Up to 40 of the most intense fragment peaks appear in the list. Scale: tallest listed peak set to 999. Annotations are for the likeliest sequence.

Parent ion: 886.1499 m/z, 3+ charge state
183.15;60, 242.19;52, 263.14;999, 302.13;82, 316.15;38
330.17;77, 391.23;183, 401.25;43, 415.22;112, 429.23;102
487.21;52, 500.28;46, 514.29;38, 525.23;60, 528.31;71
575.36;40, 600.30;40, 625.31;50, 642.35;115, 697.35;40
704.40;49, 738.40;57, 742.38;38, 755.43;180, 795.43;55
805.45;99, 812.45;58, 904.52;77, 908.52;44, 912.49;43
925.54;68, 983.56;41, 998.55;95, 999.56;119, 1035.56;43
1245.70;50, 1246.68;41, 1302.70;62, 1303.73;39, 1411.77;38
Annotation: 263.14 (y2); 391.23 (y3); 575.36 (y5); 704.40 (y6); 805.45 (y7); 904.52 (y8); 1035.56 (y9); 1245.70 (y11); 1302.70 (y12); 330.17 (b3); 429.23 (b4); 528.31 (b5); 642.35 (b6); 755.43 (b7); 812.45 (b8); 925.54 (b9); 625.31 (b6-NH3); 738.40 (b7-NH3); 795.43 (b8-NH3); 908.52 (b9-NH3); 242.19 (internal LK); 302.13 (internal TEA); 316.15 (internal TDV); 415.22 (internal TDVV)
Likeliest peptide: ITDVVNIGIGGSDLGPLMVTEALKPF
Posterior probability: 99%
Also possible: none
Precursor error: +3.2 ppm; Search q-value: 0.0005; Protein's organism: Psylliodes chrysocephalus; Measured neutral mass: 2655.428 Da; Peptide ends: one end was not made by the enzyme; Residues the ladder does not order: I1-D3, G10-L14, P16-L17, A22-L23, P25-F26

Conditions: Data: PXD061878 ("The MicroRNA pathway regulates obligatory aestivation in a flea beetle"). The analysed material came from Psylliodes chrysocephalus. The sample: material: whole body, adult females (pool of 4). The peptides result from digestion with trypsin. Acquisition details: instrument Q Exactive, fragmentation HCD.